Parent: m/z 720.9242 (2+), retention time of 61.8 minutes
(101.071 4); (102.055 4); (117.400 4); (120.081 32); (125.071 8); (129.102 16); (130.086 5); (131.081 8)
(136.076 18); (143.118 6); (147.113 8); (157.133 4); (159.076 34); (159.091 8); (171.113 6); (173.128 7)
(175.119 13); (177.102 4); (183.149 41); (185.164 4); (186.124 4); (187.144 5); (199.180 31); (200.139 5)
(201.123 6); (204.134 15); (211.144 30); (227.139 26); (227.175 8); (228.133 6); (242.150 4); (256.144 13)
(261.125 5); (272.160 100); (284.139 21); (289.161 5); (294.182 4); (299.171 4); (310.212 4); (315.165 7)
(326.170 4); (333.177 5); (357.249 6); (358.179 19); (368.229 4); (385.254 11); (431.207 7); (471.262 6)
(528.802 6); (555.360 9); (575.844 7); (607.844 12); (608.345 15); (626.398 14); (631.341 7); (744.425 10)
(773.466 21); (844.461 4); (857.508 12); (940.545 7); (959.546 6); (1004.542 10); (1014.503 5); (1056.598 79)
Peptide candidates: {"SALIPWFAGIPIR": "firm"}
Modifications: none; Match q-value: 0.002; Source protein: lipopolysaccharide heptosyltransferase II (rfaF, B6EPB8); Residues: 93-105; Residues the ladder does not order: S1-A2, G9-I10, P11-I12
Fragment annotation:
b3	272.16
internal IP-CO	183.15
b2	159.08
imm(F)	120.08
internal IP	211.14
internal PW	284.14
y7	773.47
y6	626.40
y1	175.12
internal PW-CO	256.14
y3	385.25
y5	555.36
imm(W)	159.09
a2	131.08
internal PWF	431.21
y8	959.55
internal GI-CO	143.12
y9++	528.80
internal GI	171.11
y3-NH3	368.23
internal AGI	242.15
Apparently also in the isolation window: LIPLM[+15.9949]ILNALEGK, 2+, precursor 720.93. Ions: y1 147.11, y2 204.13, b2 227.18, y3 333.18, y6 631.34, y7 744.43, y8 857.51, y9 1004.54

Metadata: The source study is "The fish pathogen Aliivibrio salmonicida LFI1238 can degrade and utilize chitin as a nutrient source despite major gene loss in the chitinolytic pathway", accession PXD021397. The sample material stems from Aliivibrio salmonicida LFI1238. The sample: strain: LFI1238; medium: minimal medium with 1% beta-chitin as sole carbon source; time: mid-exponential phase. Protease used: trypsin. These are HCD spectra acquired on Q Exactive.